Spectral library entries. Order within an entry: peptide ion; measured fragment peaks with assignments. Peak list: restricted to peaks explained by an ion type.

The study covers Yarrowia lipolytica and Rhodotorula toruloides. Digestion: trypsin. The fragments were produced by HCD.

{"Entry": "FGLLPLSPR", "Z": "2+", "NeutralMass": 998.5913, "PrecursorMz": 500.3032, "productMz": [120.080, 175.119, 177.101, 205.097, 272.172, 284.196, 285.173, 298.177, 318.181, 341.716, 359.205, 403.270, 431.266, 472.286, 569.341, 682.424, 795.509, 852.528], "ab": [104, 22, 16, 108, 21, 21, 132, 21, 366, 31, 13, 83, 46, 34, 1000, 154, 38, 79], "ann": ["imm. F", "y1", "a2", "b2", "y2", "GLL internal", "y5++", "PLS internal", "b3", "y6++", "y3", "a4", "b4", "y4", "y5", "y6", "y7", "y8"]}
Probability: 0.99

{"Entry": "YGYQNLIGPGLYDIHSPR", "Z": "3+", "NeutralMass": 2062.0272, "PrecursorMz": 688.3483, "productMz": [136.074, 221.090, 228.132, 272.170, 277.153, 292.127, 359.202, 384.154, 496.261, 512.214, 577.800, 606.311, 609.228, 609.345, 626.252, 662.853, 719.394, 722.312, 724.371, 739.341, 776.417, 831.936, 840.446, 852.422, 887.436, 950.489, 1057.542, 1154.590, 1211.614], "ab": [374, 64, 60, 85, 69, 69, 125, 58, 146, 95, 463, 1000, 79, 95, 65, 559, 159, 81, 146, 107, 261, 137, 118, 82, 241, 120, 72, 117, 265], "ann": ["imm. Y", "b2", "NL internal", "y2", "LY internal", "YQ internal", "y3", "b3", "y4", "b4", "y10++", "y11++", "b5-NH3", "y5", "b5", "y12++", "y13++", "b6-NH3", "y6", "b6", "y14++", "y15-NH3++", "y15++", "b7", "y7", "y17++", "y9", "y10", "y11"]}
Probability: 0.99

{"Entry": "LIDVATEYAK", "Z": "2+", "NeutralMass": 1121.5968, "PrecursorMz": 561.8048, "productMz": [130.085, 147.111, 187.106, 199.179, 215.103, 218.149, 227.174, 229.116, 286.140, 302.134, 342.201, 381.211, 399.222, 510.251, 611.302, 664.322, 682.338, 781.405, 878.416, 896.432, 1009.516], "ab": [18, 20, 22, 635, 10, 15, 176, 12, 12, 12, 154, 52, 12, 31, 98, 14, 220, 129, 27, 1000, 82], "ann": ["y1-NH3", "y1", "DV-CO internal", "a2", "DV internal", "y2", "b2", "ID internal", "DVA internal", "ATE internal", "b3", "y3", "IDVA internal", "y4", "y5", "y6-H2O", "y6", "y7", "y8-H2O", "y8", "y9"]}
Probability: 0.99

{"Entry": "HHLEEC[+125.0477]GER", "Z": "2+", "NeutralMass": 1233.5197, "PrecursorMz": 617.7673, "productMz": [110.070, 175.118, 275.124, 549.238, 718.278, 847.328, 960.406, 1097.466], "ab": [292, 84, 398, 931, 146, 344, 1000, 274], "ann": ["imm. H", "y1", "b2", "y8++", "y5", "y6", "y7", "y8"]}
Probability: 0.99

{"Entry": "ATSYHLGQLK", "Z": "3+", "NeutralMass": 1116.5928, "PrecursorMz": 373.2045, "productMz": [110.071, 129.101, 130.085, 136.075, 145.096, 147.112, 161.091, 173.091, 186.086, 189.087, 223.154, 251.150, 260.196, 273.135, 299.171, 301.129, 348.213, 370.151, 388.161, 414.214, 429.745, 436.229, 445.277, 473.260, 489.207, 523.784, 558.361, 695.421, 858.482], "ab": [537, 348, 273, 308, 343, 295, 82, 152, 98, 72, 108, 159, 222, 42, 213, 119, 1000, 171, 296, 54, 235, 126, 663, 384, 95, 208, 738, 580, 175], "ann": ["imm. H", "y1-H2O", "y1-NH3", "imm. Y", "a2", "y1", "TS-CO internal", "b2", "GQ internal", "TS internal", "HL-CO internal", "HL internal", "y2", "YH-CO internal", "LGQ internal", "YH internal", "y6++", "SYH-H2O internal", "SYH internal", "YHL internal", "y7++", "HLGQ internal", "y4", "y8++", "TSYH internal", "y9++", "y5", "y6", "y7"]}
Probability: 0.99